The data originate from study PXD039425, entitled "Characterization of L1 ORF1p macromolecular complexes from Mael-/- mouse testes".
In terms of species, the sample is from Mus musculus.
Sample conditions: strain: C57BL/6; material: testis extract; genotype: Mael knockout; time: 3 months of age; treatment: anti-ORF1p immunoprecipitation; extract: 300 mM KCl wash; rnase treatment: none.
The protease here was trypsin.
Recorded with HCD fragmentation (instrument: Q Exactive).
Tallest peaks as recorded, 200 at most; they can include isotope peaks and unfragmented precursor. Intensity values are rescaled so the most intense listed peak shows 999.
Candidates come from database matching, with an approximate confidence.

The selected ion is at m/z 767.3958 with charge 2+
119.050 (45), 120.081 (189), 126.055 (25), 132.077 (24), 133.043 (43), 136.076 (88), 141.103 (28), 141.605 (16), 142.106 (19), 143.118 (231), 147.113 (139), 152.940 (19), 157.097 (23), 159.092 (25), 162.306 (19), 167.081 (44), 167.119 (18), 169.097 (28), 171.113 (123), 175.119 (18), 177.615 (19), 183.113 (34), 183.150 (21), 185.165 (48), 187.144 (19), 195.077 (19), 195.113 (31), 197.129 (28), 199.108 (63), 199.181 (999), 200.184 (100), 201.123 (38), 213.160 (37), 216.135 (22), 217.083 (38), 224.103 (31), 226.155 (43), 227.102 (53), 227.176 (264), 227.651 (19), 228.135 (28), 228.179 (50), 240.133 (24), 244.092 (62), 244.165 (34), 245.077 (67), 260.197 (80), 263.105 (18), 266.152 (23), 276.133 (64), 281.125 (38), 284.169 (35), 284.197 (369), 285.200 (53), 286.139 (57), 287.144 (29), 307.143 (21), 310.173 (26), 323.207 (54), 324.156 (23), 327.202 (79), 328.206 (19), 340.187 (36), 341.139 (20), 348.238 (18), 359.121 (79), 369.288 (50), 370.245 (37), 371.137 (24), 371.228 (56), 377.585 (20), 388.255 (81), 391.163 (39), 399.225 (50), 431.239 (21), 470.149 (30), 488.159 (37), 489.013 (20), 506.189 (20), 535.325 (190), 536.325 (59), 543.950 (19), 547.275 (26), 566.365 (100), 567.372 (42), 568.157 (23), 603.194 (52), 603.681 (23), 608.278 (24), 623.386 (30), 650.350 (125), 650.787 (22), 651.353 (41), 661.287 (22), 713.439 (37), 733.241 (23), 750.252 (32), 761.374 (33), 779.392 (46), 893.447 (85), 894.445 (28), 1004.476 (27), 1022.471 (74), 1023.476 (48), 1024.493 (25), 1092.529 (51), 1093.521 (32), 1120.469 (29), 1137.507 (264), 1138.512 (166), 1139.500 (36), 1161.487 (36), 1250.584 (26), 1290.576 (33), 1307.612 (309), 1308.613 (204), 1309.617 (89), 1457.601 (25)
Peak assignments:
mz,ion
199.18,a2
284.20,b3
1307.61,y11
1137.51,y9
227.18,b2
143.12,int. IG-CO
1308.61,y11 13C
535.33,y4
120.08,Imm-F
1138.51,y9 13C
147.11,y1
650.35,y5
171.11,int. IG
200.18,a2 13C
1309.62,y11 13C2
388.26,y3
260.20,y2
359.12,int. DEN
1022.47,y8
245.08,int. DE
276.13,int. FQ
244.09,int. EN
536.33,y4 13C
286.14,int. GID
371.23,y3-NH3
285.20,b3 13C
399.23,int. IGID
228.18,b2 13C
1023.48,y8 13C
779.39,y6
651.35,y5 13C
391.16,int. DFQ
217.08,int. DE-CO
370.25,y3-H2O
488.16,int. DENE
1290.58,y11-NH3
1120.47,y9-NH3
1004.48,y8-H2O
1250.58,y10
506.19,int. NEDF
Likeliest peptide: IIGIDENEDFQLK (confidence 99%)
Mods: none; Mass error: +3.1 ppm; Share of listed intensity explained: 67%; Bond coverage: 10 of 12; Observed mass: 1532.777 Da; Residues the ladder does not order: E6-N7